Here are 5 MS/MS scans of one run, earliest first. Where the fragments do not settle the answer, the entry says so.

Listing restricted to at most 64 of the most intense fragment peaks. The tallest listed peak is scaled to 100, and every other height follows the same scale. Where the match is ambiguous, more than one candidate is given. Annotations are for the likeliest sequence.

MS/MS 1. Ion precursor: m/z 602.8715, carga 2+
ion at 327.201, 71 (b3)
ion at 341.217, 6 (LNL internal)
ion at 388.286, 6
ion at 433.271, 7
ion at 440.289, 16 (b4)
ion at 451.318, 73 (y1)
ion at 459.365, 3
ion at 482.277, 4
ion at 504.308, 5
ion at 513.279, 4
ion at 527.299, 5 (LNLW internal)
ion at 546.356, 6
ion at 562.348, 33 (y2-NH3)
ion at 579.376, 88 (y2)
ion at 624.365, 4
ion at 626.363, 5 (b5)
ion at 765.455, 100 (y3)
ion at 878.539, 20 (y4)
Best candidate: VLNLWQK(tmtpro)
Chance of being right: 0.95
Runners-up: none close
PTMs: a TMTpro tag on K7 | Precursor mass error: -1.3 ppm | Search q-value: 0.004

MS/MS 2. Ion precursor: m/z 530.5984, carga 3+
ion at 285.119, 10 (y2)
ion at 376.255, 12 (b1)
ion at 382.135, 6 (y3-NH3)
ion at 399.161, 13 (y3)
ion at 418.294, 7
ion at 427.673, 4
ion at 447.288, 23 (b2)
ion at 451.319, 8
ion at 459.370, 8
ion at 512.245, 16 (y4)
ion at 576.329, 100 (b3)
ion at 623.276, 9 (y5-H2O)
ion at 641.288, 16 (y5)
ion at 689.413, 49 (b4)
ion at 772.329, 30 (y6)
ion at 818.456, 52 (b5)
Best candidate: (tmtpro)-AAELEMELNEH
Chance of being right: 0.99
Runners-up: none close
PTMs: a TMTpro tag on the N-terminus | Precursor mass error: +0.4 ppm

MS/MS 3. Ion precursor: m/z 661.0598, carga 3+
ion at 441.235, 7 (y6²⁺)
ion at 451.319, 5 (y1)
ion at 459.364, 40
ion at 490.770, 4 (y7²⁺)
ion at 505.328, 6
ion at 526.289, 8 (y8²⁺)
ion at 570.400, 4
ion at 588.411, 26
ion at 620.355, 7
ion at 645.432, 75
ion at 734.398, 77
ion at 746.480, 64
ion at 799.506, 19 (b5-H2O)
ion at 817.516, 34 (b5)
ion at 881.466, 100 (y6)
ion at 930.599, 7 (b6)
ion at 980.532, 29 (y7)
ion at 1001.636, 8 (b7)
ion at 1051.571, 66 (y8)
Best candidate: (tmtpro)-ITANILAVSGGDNK(tmtpro)
Chance of being right: 0.70
Runners-up: anything else (prob. 0.30)

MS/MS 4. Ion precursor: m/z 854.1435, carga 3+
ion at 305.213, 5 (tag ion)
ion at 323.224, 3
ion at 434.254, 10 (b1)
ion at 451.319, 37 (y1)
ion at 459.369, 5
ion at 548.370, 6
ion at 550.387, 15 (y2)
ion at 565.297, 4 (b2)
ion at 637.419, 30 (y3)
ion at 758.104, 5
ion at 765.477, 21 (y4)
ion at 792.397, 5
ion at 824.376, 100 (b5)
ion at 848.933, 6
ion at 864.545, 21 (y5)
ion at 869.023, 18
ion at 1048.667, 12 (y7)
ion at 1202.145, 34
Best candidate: (tmtpro)-EMSGDVRDAFVAIVQSVK(tmtpro) picked at isotope +1
Chance of being right: 0.99
Runners-up: none close
PTMs: a TMTpro tag on the N-terminus and a TMTpro tag on K18 | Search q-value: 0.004

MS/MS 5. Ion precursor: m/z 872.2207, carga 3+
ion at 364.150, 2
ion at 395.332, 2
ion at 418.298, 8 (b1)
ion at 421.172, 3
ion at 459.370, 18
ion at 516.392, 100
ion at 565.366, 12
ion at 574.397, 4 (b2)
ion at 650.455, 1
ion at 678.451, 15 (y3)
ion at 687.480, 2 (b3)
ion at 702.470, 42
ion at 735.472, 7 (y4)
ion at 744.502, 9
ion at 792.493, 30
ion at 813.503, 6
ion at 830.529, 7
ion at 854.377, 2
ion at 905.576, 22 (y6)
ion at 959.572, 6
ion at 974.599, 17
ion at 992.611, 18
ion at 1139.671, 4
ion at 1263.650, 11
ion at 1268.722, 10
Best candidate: (tmtpro)-LRLEPLK(tmtpro)LHVAGNLK(tmtpro) picked at isotope +1
Chance of being right: 0.65
Runners-up: anything else (prob. 0.35)

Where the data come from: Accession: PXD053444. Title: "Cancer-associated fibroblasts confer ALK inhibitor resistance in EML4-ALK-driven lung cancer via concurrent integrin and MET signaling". organism=Homo sapiens. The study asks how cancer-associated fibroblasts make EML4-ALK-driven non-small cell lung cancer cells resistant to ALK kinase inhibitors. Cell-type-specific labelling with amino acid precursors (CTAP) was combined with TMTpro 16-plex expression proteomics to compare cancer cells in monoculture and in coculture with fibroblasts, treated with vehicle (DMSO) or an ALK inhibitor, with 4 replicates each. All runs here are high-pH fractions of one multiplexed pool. Urea lysis, reduction/alkylation, Lys-C digestion, TMTpro 16-plex labelling, pooling, high-pH reversed-phase fractionation into 24 concatenated fractions; nanoLC C18 120-min gradient, Q Exactive HF-X, top-20 DDA. Experimental condition: run type: fraction series; extract: whole proteome (no phospho-enrichment); tmt channels: vehicle (DMSO) or ALK inhibitor (AL1), monoculture or coculture with fibroblasts, 4 replicates each; fraction: 01.